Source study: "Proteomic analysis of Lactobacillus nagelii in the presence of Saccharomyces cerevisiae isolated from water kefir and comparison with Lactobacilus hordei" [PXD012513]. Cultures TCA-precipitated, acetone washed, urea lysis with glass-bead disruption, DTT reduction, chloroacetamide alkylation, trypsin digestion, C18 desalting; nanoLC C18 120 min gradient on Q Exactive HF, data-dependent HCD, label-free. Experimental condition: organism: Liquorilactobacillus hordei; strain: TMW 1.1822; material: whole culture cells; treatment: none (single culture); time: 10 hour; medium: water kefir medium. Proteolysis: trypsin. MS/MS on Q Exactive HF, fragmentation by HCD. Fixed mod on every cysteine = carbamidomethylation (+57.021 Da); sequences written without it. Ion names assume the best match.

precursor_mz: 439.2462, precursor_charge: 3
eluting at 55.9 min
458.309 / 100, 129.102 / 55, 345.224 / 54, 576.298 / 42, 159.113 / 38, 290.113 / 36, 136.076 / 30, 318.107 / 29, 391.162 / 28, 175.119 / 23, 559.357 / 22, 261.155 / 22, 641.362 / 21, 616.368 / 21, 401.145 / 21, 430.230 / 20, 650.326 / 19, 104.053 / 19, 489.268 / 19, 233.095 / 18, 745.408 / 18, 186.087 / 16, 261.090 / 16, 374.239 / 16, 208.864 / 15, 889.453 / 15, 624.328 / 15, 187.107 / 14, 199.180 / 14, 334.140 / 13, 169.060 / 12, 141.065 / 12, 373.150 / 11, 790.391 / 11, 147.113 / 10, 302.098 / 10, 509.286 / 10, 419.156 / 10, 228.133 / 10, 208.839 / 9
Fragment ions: y1 +K at 147.113, y2 +N at 261.155, y3 +L at 374.239, y4 +D at 489.268, y5 +S at 576.298, y7 +DV at 790.391, y8 +V at 889.453, y9++ +K at 509.286, b2 +AN at 186.087, b6 at 641.362, y1-H2O at 129.102, b2-NH3 at 169.060, b6-NH3 at 624.328
Peptide candidates:
  ANLKVDVSDLNK | 99%
Modified residues: none | Chemical formula: C56H98N16O20 | Bond coverage: 10 of 11 | Organism: Liquorilactobacillus hordei | Order taken from the database: A1-N2